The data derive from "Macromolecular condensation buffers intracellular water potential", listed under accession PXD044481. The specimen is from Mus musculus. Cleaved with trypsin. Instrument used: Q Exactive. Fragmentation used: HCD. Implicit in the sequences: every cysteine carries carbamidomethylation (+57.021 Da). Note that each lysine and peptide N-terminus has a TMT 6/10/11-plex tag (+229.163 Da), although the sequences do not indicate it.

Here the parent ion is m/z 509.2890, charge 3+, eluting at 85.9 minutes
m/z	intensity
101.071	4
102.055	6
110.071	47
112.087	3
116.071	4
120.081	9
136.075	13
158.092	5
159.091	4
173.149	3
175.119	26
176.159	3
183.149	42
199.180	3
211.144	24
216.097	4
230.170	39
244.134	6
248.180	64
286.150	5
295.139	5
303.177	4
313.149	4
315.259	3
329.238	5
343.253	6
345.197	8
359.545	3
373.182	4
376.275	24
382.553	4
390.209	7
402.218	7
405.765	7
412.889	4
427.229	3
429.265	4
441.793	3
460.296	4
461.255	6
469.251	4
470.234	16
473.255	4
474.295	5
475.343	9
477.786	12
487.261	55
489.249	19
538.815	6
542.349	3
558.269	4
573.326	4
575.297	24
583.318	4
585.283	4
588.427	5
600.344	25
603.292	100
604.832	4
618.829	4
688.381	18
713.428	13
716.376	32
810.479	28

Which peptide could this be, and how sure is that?
1) DGSNLPILPSQR	99%

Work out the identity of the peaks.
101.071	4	immonium Q
102.055	6	n/a
110.071	47	n/a
112.087	3	immonium R-NH3
116.071	4	n/a
120.081	9	n/a
136.075	13	n/a
158.092	5	y1-NH3
159.091	4	n/a
173.149	3	n/a
175.119	26	y1
176.159	3	n/a
183.149	42	internal-LP-CO
199.180	3	n/a
211.144	24	internal-LP
216.097	4	internal-SQ
230.170	39	cleaved tag
244.134	6	y4 2+
248.180	64	n/a
286.150	5	y2-NH3
295.139	5	internal-PSQ-H2O
303.177	4	y2
313.149	4	internal-PSQ
315.259	3	n/a
329.238	5	n/a
343.253	6	n/a
345.197	8	b1
359.545	3	n/a
373.182	4	y3-NH3
376.275	24	n/a
382.553	4	n/a
390.209	7	y3
402.218	7	b2
405.765	7	n/a
412.889	4	n/a
427.229	3	n/a
429.265	4	n/a
441.793	3	n/a
460.296	4	n/a
461.255	6	a3
469.251	4	y4-H2O
470.234	16	y4-NH3
473.255	4	n/a
474.295	5	n/a
475.343	9	n/a
477.786	12	n/a
487.261	55	y4
489.249	19	b3
538.815	6	n/a
542.349	3	n/a
558.269	4	n/a
573.326	4	n/a
575.297	24	a4
583.318	4	y5-NH3
585.283	4	b4-H2O
588.427	5	n/a
600.344	25	y5
603.292	100	b4
604.832	4	n/a
618.829	4	n/a
688.381	18	a5
713.428	13	y6
716.376	32	b5
810.479	28	y7

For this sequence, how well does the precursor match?
theoretical_mz=509.2894; error=-0.7 ppm.

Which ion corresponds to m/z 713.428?
The peak at m/z 713.428 belongs to y6, i.e. the last 6 residues (ILPSQR), charge 1+.

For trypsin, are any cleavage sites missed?
None present.

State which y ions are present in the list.
y1, y2, y3, y4, y5, y6 and y7.